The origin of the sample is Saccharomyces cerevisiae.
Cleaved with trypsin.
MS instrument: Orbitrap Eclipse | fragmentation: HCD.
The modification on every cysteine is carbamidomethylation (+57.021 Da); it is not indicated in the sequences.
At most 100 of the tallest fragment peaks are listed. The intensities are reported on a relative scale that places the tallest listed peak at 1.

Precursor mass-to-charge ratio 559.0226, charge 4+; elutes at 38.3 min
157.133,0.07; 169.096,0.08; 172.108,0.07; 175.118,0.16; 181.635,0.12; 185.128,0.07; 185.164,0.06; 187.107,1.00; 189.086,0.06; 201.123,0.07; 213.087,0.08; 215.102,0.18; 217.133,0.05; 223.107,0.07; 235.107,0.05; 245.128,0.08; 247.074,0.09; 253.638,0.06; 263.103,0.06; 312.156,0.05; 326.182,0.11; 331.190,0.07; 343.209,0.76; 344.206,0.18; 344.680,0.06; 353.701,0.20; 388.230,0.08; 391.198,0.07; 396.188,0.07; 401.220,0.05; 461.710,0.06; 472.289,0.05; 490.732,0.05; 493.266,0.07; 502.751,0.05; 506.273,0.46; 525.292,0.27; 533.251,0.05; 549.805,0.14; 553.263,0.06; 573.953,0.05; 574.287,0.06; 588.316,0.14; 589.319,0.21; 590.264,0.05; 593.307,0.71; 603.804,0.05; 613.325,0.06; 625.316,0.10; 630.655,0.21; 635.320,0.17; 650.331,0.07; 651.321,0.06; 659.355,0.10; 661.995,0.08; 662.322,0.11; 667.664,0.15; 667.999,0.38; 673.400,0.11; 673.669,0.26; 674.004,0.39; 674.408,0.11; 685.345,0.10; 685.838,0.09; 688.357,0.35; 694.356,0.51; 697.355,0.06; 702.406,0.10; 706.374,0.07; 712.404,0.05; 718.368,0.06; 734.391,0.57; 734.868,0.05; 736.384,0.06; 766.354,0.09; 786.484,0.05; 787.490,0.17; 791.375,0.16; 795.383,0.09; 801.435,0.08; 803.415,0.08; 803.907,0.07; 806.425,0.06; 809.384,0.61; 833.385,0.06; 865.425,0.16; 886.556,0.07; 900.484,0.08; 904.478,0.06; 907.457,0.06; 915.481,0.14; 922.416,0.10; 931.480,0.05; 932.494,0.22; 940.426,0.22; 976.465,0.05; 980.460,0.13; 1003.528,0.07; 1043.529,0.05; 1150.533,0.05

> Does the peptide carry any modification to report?
Modifications to report: none.

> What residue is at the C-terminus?
That is arginine (R).

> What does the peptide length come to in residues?
18 residues long.

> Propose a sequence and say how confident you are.
DVEGLNHVYYQNLYHNVR
Estimated confidence: 99%

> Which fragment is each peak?
- 175.118: y1+
- 187.107: a2+
- 215.102: b2+
- 344.680: y5++
- 388.230: y3+
- 391.198: internal-NLY
- 401.220: y6++
- 525.292: y4+
- 573.953: y13+++
- 574.287: y13+++ isotope
- 603.804: y9++
- 630.655: y15+++
- 673.669: y16+++
- 674.004: y16+++ isotope
- 685.345: y10++
- 688.357: y5+
- 734.868: y11++
- 801.435: y6+
- 803.415: y12++
- 915.481: y7+
- 980.460: b16++
- 1043.529: y8+

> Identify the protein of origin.
Methylenetetrahydrofolate dehydrogenase [NAD(+)] (MTD1, Q02046), residues 119 to 136.

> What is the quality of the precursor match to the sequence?
Theory gives m/z 559.0251; the error is then -4.4 ppm.

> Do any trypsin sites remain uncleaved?
There are none.

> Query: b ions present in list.
b2 and b16.